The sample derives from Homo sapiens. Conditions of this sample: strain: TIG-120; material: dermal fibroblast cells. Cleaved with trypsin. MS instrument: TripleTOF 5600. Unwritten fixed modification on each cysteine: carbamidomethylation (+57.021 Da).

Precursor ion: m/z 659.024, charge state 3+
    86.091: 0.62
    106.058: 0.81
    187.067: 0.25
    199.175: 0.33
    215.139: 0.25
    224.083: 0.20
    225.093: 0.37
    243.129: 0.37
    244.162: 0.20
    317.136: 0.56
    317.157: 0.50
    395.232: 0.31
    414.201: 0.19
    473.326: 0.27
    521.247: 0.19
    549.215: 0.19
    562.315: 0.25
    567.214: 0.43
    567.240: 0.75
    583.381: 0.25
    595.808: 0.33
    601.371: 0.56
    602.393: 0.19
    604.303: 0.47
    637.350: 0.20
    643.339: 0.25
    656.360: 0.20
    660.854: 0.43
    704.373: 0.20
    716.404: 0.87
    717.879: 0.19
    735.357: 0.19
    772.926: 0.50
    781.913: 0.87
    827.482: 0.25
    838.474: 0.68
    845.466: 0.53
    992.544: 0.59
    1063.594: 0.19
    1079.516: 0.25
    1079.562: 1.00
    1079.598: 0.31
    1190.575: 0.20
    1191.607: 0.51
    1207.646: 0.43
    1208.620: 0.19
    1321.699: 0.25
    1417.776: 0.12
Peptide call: EGILELLQSFEDQGLRK [90%]
Modified residues: none
Share of listed intensity explained: 29%
From protein: NFX1-type zinc finger-containing protein 1 (ZNFX1, Q9P2E3)
Location: 386-402
Order not shown by the fragments: E1-L4, E5-L6, S9-E11, G14-K17
Peak assignments: 395.232: b4-18, 414.201: int DQGL, 473.326: y4, 601.371: y5, 604.303: y10(2+), 637.350: b6-18, 660.854: y11(2+), 716.404: y6, 781.913: y13(2+), 1079.562: y9, 1190.575: y10-17